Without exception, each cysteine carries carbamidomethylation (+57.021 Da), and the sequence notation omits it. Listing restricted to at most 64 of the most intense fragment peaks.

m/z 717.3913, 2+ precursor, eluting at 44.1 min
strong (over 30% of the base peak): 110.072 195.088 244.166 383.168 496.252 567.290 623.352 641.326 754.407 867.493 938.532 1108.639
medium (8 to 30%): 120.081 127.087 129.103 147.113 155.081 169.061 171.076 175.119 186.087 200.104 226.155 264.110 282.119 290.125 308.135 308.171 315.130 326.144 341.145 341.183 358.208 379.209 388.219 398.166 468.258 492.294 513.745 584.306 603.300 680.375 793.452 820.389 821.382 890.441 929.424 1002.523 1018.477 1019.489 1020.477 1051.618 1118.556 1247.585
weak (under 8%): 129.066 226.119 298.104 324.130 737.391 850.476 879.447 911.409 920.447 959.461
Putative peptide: STHGLAILGPENPK
Probability correct: 99%
PTMs: none; Chemical formula: C63H104N18O20; Intensity explained: 71%; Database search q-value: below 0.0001; Protein: Presequence protease, mitochondrial (PITRM1, Q5JRX3); Protein positions: 1014-1027; Species: Homo sapiens
Fragment matches: 110.072 imm(H); 244.166 y(2); 623.352 y(12)^2; 641.326 y(6); 1108.639 y(11); 754.407 y(7); 938.532 y(9); 383.168 b(4); 567.290 b(6); 496.252 b(5); 867.493 y(8); 195.088 internal-HG; 680.375 b(7); 129.103 y(1)-H2O; 468.258 a(5); 1051.618 y(10); 326.144 b(3); 584.306 y(5); 308.135 b(3)-H2O; 358.208 y(3); 226.155 y(2)-H2O; 155.081 internal-GP; 147.113 y(1); 341.145 internal-PEN; 379.209 internal-HGLA; 308.171 internal-HGL; 398.166 internal-GPEN; 127.087 internal-GP-CO; 341.183 y(3)-NH3; 793.452 b(8); 171.076 b(2)-H2O; 850.476 b(9); 737.391 y(7)-NH3

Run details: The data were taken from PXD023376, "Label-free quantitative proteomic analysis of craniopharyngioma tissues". The biological material was derived from Homo sapiens. Recorded for this sample: material: tumor tissue; clinical group: papillary craniopharyngioma. Digested with trypsin. Fragmentation by HCD; spectra measured on Q Exactive Plus.